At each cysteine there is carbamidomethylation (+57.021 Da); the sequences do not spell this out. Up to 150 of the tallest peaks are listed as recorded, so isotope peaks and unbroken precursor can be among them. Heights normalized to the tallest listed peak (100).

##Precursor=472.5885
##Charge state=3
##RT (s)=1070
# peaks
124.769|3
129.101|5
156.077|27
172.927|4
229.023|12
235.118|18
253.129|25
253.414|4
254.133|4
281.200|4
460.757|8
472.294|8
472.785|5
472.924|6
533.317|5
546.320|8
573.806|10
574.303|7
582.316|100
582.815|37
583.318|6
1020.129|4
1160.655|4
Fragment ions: 156.077 y1 +H, 253.129 y2 +P, 582.316 b9++, 235.118 y2-H2O, 573.806 b9-NH3++, 254.133 y2 M+1, 574.303 b9-NH3++ M+1, 582.815 b9++ M+1, 583.318 b9++ M+2
Hits: {"KDREILRHDPH": 0.60}
Precursor neutral mass: 1414.744 Da

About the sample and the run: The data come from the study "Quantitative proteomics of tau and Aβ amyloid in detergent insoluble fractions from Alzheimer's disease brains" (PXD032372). Sample organism: Homo sapiens. Conditions of this sample: material: frontal cortex; clinical group: Alzheimer's disease. The digest was prepared with Lys-N. Mass spectrometer: Orbitrap Eclipse. Fragmentation method: HCD.